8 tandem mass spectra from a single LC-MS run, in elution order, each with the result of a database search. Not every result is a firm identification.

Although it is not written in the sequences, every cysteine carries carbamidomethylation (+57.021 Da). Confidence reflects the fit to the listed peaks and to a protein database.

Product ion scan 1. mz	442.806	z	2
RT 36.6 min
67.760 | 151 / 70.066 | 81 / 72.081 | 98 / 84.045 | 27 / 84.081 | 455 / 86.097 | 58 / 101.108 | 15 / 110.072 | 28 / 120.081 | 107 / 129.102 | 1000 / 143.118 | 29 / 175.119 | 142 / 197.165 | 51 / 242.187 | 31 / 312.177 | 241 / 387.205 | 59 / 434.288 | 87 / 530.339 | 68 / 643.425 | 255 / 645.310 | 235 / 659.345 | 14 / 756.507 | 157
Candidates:
1. KLLLNKR	98%
Modifications: none
Share of listed intensity explained: 37%
Bonds covered: 4 of 6
From protein: SsrA-binding protein (smpB, Q88DT6)
Taxon: Pseudomonas putida
Observed mass: 883.597 Da
Residues the ladder does not order: L4-K6
Peak annotations: {"y1": 175.119, "y4": 530.339, "y5": 643.425, "y6": 756.507, "b2": 242.187, "a1": 101.108, "p-NH3++": 434.288, "immonium K-NH3": 84.081, "immonium L/I": 86.097}

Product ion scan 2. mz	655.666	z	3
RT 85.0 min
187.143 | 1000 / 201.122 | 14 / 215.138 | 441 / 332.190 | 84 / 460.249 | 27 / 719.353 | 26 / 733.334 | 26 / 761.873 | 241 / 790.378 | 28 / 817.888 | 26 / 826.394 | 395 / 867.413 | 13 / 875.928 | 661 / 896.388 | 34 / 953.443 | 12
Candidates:
1. TLVEGQRVEYACVQGQK	99%
Modifications: only the fixed ones
Share of listed intensity explained: 97%
Bonds covered: 8 of 16
From protein: Major cold shock protein (cspA-I, Q88MP8)
Taxon: Pseudomonas putida
Observed mass: 1963.976 Da
Residues the ladder does not order: T1-L2, G5-E9, C12-V13, G15-K17
Peak annotations: {"y3": 332.190, "y4": 460.249, "y6": 719.353, "y7": 790.378, "y8": 953.443, "y13++": 761.873, "y14++": 826.394, "y15++": 875.928, "b2": 215.138, "y15-NH3++": 867.413, "a2": 187.143}

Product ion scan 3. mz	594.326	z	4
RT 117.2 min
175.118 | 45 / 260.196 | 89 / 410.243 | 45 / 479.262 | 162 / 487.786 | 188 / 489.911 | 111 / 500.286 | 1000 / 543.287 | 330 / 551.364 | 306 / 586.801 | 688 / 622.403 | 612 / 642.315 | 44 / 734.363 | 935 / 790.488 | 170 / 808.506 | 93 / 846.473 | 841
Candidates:
1. RALPLAVSVPSHCALMKPAAER	90%
Modifications: only the fixed ones
Share of listed intensity explained: 48%
Bonds covered: 8 of 21
From protein: Malonyl CoA-acyl carrier protein transacylase (fabD, Q88LL7)
Taxon: Pseudomonas putida
Observed mass: 2373.275 Da
Residues the ladder does not order: R1-L5, V7-S8, P10-S11, C13-K17, P18-E21
Peak annotations: {"y1": 175.118, "y5": 543.287, "y11++": 642.315, "y13++": 734.363, "y13+++": 489.911, "b5": 551.364, "b6": 622.403, "b8": 808.506, "b12+++": 410.243, "b8-H2O": 790.488}

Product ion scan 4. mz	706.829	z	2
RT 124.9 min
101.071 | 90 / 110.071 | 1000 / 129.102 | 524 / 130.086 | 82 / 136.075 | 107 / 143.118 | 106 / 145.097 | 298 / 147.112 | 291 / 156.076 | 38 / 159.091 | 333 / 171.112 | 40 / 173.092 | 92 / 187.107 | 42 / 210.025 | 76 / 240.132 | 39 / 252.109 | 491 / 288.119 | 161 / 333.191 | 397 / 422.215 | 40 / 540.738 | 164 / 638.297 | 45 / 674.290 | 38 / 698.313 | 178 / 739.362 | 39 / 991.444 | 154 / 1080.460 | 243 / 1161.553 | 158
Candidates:
1. HNGLHDFMQWK	99%
Modifications: none
Share of listed intensity explained: 84%
Bonds covered: 6 of 10
From protein: Queuine tRNA-ribosyltransferase (tgt, Q88PL7)
Taxon: Pseudomonas putida
Observed mass: 1411.643 Da
Residues the ladder does not order: G3-L4, H5-D6, F7-Q9
Peak annotations: {"y1": 147.112, "y2": 333.191, "y5": 739.362, "y7": 991.444, "y9": 1161.553, "y10++": 638.297, "b2": 252.109, "b4": 422.215, "b6": 674.290, "b9": 1080.460, "b9++": 540.738, "y1-H2O": 129.102, "y1-NH3": 130.086, "p-NH3++": 698.313, "GL-CO internal": 143.118, "GL internal": 171.112, "immonium Q": 101.071, "immonium H": 110.071, "immonium W": 159.091}

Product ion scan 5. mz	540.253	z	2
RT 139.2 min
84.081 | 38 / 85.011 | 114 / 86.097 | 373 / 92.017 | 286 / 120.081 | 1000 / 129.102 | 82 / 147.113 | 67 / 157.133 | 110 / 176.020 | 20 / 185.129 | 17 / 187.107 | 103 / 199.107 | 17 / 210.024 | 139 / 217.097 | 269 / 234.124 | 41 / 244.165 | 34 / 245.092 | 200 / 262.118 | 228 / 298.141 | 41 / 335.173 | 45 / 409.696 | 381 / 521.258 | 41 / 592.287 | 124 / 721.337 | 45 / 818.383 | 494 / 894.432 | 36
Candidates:
1. FNPEAWGMK	99%
Modifications: none
Share of listed intensity explained: 65%
Bonds covered: 6 of 8
From protein: NADH-quinone oxidoreductase subunit C/D (nuoC, Q88FH5)
Taxon: Pseudomonas putida
Observed mass: 1078.491 Da
Residues the ladder does not order: F1-N2, G7-M8
Peak annotations: {"y1": 147.113, "y3": 335.173, "y4": 521.258, "y5": 592.287, "y6": 721.337, "y7": 818.383, "y7++": 409.696, "b2": 262.118, "y1-H2O": 129.102, "b2-NH3": 245.092, "a2": 234.124, "PEA internal": 298.141, "immonium K-NH3": 84.081, "immonium F": 120.081}

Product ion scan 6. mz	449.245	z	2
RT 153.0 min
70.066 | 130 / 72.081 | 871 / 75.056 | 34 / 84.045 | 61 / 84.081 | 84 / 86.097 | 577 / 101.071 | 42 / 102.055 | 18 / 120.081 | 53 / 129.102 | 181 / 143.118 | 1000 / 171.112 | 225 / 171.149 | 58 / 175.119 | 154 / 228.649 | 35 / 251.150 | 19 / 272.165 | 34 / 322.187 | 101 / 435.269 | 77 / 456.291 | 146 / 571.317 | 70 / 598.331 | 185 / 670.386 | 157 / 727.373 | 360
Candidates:
1. GIEYLFR	99%
Modifications: none
Share of listed intensity explained: 60%
Bonds covered: 5 of 6
Observed mass: 896.475 Da
Residues the ladder does not order: G1-I2
Peak annotations: {"y1": 175.119, "y2": 322.187, "y3": 435.269, "y4": 598.331, "y5": 727.373, "b2": 171.112, "a2": 143.118, "immonium E-H2O": 84.045, "immonium L/I": 86.097, "immonium E": 102.055, "immonium F": 120.081}

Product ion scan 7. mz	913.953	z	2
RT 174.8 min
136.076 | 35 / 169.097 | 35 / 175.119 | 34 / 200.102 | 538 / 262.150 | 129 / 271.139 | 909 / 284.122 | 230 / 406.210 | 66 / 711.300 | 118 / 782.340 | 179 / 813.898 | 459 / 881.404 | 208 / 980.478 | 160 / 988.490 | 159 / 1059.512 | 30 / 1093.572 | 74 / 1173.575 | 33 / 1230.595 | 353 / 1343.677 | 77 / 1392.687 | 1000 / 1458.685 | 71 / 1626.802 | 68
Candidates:
1. ISPADLGNAEEAIELER	65%
2. ISPADLGNAEEALELER	20%
I/L variants: identical fragment masses.
Observed mass: 1825.891 Da
Peak annotations for the leading candidate: {"y1": 175.119, "y8": 988.490, "y10": 1173.575, "y11": 1230.595, "y12": 1343.677, "y13": 1458.685, "y15": 1626.802, "y15++": 813.898, "PA internal": 169.097, "PAD internal": 284.122}
Probably co-isolated: AQAYPAMLVVAGYNDSR, charge 2, m/z 913.45; its peaks: b2 200.102, y2 262.150, b3 271.139, y6 711.300, y7 782.340, y8 881.404, y9 980.478, y13 1392.687

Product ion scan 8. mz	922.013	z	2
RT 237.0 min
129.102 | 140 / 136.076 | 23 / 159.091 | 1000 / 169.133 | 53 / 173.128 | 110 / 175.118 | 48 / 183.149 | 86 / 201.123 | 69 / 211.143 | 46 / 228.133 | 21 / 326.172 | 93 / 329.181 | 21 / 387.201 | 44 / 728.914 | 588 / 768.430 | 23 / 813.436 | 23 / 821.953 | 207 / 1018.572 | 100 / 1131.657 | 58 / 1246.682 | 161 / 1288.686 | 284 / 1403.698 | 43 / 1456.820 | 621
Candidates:
1. SLWPLDLDTIVESVKK	90%
Modifications: none
Share of listed intensity explained: 87%
Bonds covered: 5 of 15
Observed mass: 1842.011 Da
Residues the ladder does not order: S1-L2, P4-L5, D8-K16
Peak annotations: {"y9": 1018.572, "y10": 1131.657, "y11": 1246.682, "y13": 1456.820, "y13++": 728.914, "y14++": 821.953, "b2": 201.123, "b3": 387.201, "y1-H2O": 129.102, "y14-NH3++": 813.436, "a2": 173.128, "PL-CO internal": 183.149, "PL internal": 211.143, "PLD internal": 326.172, "immonium W": 159.091}

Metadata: Sample source (organism): Pseudomonas putida KT2440. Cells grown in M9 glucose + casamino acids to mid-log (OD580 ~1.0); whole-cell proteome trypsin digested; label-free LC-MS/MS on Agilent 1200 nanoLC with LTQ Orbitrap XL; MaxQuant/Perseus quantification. Digestion of the proteins employed trypsin. Which instrument? LTQ Orbitrap XL.